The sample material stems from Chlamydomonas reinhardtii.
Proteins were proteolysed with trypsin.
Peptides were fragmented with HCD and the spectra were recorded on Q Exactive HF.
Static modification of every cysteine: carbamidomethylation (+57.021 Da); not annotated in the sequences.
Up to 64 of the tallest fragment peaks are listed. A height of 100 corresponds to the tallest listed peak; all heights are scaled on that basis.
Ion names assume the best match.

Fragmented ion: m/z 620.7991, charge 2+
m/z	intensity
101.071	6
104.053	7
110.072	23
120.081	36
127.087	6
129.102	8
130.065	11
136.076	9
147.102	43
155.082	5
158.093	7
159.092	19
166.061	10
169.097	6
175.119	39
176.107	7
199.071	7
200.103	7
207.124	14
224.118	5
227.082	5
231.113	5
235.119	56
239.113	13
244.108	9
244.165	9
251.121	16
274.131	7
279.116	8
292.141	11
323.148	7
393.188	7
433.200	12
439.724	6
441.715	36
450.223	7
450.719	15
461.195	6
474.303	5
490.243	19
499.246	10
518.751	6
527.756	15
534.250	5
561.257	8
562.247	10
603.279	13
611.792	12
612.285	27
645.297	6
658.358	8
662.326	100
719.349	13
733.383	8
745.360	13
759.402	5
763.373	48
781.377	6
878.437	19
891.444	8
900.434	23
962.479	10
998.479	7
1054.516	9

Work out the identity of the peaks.
175.119,y(1) +R
662.326,y(5)
763.373,y(6) +T
900.434,y(7) +H
450.719,y(7)++
499.246,y(8)++ +P
1054.516,y(9) +G
527.756,y(9)++
244.108,b(2) +WG
158.093,y(1)-NH3
645.297,y(5)-NH3
745.360,y(6)-H2O
441.715,y(7)-H2O++
490.243,y(8)-H2O++
518.751,y(9)-H2O++
323.148,b(3)-H2O
561.257,b(5)-H2O
611.792,parent-H2O++
612.285,parent-NH3++
127.087,int GP-CO
155.082,int GP
207.124,int PH-CO
235.119,int PH
239.113,int HT
292.141,int GPH
393.188,int GPHT
110.072,imm H
120.081,imm F
159.092,imm W

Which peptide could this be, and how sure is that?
{"WGPHTPFNER": "confident"}

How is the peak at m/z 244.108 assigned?
m/z 244.108 corresponds to b(2), i.e. the first 2 residues (WG), charge 1+.